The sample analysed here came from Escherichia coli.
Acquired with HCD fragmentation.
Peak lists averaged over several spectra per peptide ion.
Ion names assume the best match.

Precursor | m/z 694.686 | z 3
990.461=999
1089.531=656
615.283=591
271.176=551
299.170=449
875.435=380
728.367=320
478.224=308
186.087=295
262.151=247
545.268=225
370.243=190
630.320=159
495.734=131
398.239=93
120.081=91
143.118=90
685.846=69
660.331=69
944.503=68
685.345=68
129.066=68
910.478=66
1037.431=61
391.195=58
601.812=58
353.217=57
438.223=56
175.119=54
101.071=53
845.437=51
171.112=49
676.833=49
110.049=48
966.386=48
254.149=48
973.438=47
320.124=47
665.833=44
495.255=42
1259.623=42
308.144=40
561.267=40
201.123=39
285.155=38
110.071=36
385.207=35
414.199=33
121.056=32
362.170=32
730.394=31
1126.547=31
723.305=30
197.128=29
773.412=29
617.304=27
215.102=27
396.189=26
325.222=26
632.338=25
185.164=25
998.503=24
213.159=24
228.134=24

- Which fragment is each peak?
  101.071  a2
110.071  immonium H
120.081  immonium F
129.066  b2
143.118  internal GL-28
171.112  internal GL
175.119  y1
185.164  internal LV-28
186.087  internal GAG
213.159  internal LV
215.102  internal VD
254.149  internal K[Crotonyl]G
262.151  y2
299.170  internal GAGL
308.144  y5^2+
362.170  internal VDF
385.207  internal GLVD
391.195  y3
438.223  y7^2+
478.224  y4
495.734  y8^2+
545.268  y9^2+
601.812  y10^2+
615.283  y5
630.320  y11^2+
665.833  y12^2+
685.345  y13-18^2+
685.846  y13-18^2+ isotope
728.367  y6
875.435  y7
973.438  y8-17
990.461  y8
1089.531  y9

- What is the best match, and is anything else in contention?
  GALC[Carbamidomethyl]PK[Crotonyl]GAGLVDFIHSESR
Assignment confidence: very strong
Close rivals: nothing close

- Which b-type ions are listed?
  b2.

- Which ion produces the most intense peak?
  The ion at m/z 990.461 is y8, corresponding to the last 8 residues (DFIHSESR), charge 1+.